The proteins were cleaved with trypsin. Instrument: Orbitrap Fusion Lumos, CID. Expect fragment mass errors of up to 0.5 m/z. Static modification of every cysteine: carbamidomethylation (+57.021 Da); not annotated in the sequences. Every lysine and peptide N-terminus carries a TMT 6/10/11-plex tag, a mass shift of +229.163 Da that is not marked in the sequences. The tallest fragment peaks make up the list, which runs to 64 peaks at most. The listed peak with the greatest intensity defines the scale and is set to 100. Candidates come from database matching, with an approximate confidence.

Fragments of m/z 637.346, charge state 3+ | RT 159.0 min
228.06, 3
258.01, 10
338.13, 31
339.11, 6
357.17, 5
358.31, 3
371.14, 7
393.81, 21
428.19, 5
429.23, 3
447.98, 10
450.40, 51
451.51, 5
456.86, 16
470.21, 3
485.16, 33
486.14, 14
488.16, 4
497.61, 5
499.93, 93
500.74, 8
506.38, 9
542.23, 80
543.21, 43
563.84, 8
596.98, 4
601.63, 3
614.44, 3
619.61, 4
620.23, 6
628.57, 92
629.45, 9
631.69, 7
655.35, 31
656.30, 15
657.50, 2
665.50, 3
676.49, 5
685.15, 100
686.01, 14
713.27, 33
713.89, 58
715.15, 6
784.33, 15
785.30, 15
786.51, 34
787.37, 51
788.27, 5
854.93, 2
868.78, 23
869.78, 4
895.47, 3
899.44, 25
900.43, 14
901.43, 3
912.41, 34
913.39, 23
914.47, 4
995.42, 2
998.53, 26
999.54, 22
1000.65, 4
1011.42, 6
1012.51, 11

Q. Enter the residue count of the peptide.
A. Peptide length = 14 residues.

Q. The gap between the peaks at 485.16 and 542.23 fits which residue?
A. The separation is 57.07, consistent with glycine (G) at residue mass 57.02.

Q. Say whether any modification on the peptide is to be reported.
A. Negative.

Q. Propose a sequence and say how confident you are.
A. EEINALVQELGFYR
Assignment confidence: 99%

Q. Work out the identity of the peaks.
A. 685.15 [b10^2], 499.93 [b7^2], 628.57 [b9^2], 542.23 [y4], 713.89 [b11^2], 450.40 [b6^2], 787.37 [b12^2], 786.51 [b5], 912.41 [y7], 485.16 [y3], 338.13 [y2], 655.35 [y5], 998.53 [b7], 899.44 [b6], 868.78 [b13^2], 913.39 [y7 isotope], 393.81 [b5^2], 456.86 [y7^2], 784.33 [y6], 656.30 [y5 isotope], 486.14 [y3 isotope], 900.43 [b6 isotope], 506.38 [y8^2], 563.84 [b8^2], 1011.42 [y8], 488.16 [b2], 470.21 [b2-H2O]